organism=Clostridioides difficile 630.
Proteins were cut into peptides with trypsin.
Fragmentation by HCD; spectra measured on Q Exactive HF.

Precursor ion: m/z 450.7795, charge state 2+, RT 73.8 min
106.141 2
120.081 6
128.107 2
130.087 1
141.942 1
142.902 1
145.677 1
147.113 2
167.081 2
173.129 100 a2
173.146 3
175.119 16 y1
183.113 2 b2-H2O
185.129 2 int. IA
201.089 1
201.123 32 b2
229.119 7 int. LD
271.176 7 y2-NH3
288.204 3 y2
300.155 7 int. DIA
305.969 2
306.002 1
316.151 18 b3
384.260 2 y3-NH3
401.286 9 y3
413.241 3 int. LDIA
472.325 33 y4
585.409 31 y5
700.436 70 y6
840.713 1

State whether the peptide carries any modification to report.
None.

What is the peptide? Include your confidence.
SLDIALLR
Reliability: almost certain

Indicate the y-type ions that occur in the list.
y1, y2, y3, y4, y5 and y6.